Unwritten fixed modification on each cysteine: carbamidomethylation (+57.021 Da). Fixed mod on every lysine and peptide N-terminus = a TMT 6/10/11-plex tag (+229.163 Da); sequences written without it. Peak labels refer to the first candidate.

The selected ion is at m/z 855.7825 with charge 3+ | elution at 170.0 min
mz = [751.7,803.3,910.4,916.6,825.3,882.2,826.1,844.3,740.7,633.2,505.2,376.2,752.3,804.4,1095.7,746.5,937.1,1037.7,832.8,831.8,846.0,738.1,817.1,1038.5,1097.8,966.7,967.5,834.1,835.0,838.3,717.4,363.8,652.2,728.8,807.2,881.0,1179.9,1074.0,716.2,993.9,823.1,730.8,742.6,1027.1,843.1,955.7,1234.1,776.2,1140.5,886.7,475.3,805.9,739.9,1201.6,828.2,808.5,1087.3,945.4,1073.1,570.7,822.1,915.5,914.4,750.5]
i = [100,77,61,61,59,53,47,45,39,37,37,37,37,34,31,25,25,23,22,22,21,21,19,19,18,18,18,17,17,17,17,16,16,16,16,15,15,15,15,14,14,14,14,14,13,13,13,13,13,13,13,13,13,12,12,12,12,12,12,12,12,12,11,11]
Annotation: 376.2 = y1+, 505.2 = y2+, 633.2 = y3+, 746.5 = y4+, 803.3 = y5+, 916.6 = y6+, 1140.5 = b8+, 652.2 = b9++, 716.2 = b10++, 751.7 = b11++, 825.3 = b12++, 882.2 = b13++, 910.4 = b14++, 1095.7 = b17++, 804.4 = y5+ M+1
Interpretation: GM(ox)TFTDELYQAFIGLQEK
Estimated probability: 99%
Molecular formula: C111[13C]8H183N23[15N]2O35S; Calculated mass: 2564.3238 Da; Bond coverage: 10 of 17; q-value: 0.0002; Protein: phenylalanine--tRNA ligase (PAPYR_881, A0ABQ8UT16); Protein positions: 109-126; Protein's organism: Paratrimastix pyriformis; Order taken from the database: G1-L8

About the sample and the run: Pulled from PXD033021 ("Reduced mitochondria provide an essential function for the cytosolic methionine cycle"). The biological source of the sample is Paratrimastix pyriformis. Recorded for this sample: material: cells; tmt channels: differential centrifugation subcellular fractions (LOPIT). The proteins were cleaved with trypsin. Acquired on Orbitrap Fusion with CID. MS2 resolution: low (0.5 m/z tolerance).